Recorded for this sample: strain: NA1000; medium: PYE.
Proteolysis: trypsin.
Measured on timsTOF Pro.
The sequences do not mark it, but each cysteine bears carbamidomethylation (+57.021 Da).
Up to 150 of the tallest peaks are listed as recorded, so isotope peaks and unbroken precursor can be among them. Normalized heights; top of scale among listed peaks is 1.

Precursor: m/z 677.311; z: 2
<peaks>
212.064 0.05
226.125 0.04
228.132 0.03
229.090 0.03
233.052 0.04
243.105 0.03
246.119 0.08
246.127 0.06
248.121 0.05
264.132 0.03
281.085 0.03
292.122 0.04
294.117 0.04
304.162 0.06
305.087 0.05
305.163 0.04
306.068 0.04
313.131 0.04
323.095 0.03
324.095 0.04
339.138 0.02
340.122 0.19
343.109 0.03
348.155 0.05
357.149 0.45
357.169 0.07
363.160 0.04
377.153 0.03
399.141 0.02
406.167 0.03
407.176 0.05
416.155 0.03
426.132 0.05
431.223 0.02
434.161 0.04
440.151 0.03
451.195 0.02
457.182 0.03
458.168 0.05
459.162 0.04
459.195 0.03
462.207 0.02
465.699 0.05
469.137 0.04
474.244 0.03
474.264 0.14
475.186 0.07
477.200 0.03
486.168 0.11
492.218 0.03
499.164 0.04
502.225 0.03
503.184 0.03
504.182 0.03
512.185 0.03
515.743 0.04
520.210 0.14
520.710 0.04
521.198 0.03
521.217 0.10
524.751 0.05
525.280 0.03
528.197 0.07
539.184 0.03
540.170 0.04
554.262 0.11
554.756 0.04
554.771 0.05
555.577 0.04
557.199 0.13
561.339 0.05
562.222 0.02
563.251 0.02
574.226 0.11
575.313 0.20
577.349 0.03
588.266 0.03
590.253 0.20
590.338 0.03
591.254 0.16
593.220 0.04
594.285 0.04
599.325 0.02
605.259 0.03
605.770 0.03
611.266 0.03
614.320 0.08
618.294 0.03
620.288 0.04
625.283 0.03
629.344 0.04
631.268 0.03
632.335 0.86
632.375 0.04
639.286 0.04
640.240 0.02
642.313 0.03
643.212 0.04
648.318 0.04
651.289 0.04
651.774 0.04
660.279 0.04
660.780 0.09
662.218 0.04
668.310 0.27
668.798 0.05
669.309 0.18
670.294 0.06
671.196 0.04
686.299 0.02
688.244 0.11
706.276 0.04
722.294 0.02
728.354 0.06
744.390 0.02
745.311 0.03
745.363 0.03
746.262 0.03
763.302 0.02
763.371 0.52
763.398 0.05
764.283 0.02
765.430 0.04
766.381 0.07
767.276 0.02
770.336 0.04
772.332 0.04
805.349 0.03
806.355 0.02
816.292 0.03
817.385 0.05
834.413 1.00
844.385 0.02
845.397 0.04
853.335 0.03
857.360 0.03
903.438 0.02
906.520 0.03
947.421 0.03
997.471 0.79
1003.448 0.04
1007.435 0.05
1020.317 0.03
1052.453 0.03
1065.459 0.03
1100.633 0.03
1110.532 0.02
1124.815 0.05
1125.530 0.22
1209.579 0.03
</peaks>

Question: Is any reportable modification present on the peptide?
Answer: No reportable modification.

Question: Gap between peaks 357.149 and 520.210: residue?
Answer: The step is 163.061; tyrosine (Y) has residue mass 163.063 and matches it.

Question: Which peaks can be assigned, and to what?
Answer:
y2: 304.16
y4: 474.26
y5: 575.31
y6: 632.34
y7: 763.37
y8: 834.41
y9: 997.47
y10: 1125.53
y11²⁺: 620.29
b2: 229.09
b3: 357.15
b4: 520.21
b6: 722.29
y6-H2O: 614.32
y7-H2O: 745.36
y8-NH3: 817.39
y10-H2O²⁺: 554.26
y10-NH3²⁺: 554.76
b2-NH3: 212.06
b3-H2O: 339.14
b3-NH3: 340.12
b4-NH3: 503.18
b5-NH3: 574.23
a4: 492.22
parent-H2O²⁺: 668.31
parent-NH3²⁺: 668.80
int. NQ: 243.11
int. NQY: 406.17

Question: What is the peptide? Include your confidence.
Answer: NNQYAMGTAVER
Posterior probability: 99%

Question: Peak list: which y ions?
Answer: y2, y4, y5, y6, y7, y8, y9, y10 and y11.

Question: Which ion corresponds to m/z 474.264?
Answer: mz=474.264; ion=y4; description=the last 4 residues (AVER), charge 1+

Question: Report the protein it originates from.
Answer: Pyruvate dehydrogenase E1 component subunit alpha (pdhA, A0A0H3C8U6), residues 193 to 204.

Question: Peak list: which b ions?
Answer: b2, b3, b4 and b6.